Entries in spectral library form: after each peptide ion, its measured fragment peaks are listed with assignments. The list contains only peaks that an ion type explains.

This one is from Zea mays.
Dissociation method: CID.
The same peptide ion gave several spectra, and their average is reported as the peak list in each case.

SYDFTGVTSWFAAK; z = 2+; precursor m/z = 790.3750
223.104:27 <a2>; 251.098:15 <b2>;
279.092:8 <YD internal>; 289.181:7 <y3>;
366.123:76 <b3>; 436.249:15 <y4>;
485.196:21 <a4>; 513.191:20 <b4>;
586.242:11 <a5>; 596.227:17 <b5-H2O>;
614.237:29 <b5>; 622.326:16 <y5>;
653.246:15 <b6-H2O>; 656.314:11 <y12-H2O++>;
656.817:11 <y12-H2O++ 13C>; 671.258:13 <b6>;
709.357:29 <y6>; 742.332:11 <a7>;
752.316:11 <b7-H2O>; 770.325:15 <b7>;
781.360:24 <parent-H2O++>; 810.403:88 <y7>;
871.374:7 <b8>; 909.471:27 <y8>;
966.492:100 <y9>; 1067.539:71 <y10>;
1214.605:18 <y11>; 1329.630:19 <y12>
Confidence: 99%

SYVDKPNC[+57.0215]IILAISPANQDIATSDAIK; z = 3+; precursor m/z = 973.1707
533.286:12 <y5>; 593.286:12 <b5>;
595.788:21 <b10++>; 634.331:14 <y6>;
652.330:41 <b11++>; 672.335:79 <y13++>;
687.848:100 <b12++>; 705.367:24 <y7>;
715.849:49 <y14++>; 744.389:66 <b13++>;
772.392:14 <y15++>; 778.901:12 <b14-H2O++>;
779.397:14 <b14-NH3++>; 787.905:84 <b14++>;
807.908:9 <y16++>; 818.449:10 <y8>;
933.474:15 <y9>; 967.485:18 <parent-NH3+++>;
1061.535:9 <y10>; 1077.493:10 <b9>;
1175.575:10 <y11>; 1190.577:10 <b10>;
1343.664:45 <y13>; 1430.695:21 <y14>
Confidence: 99%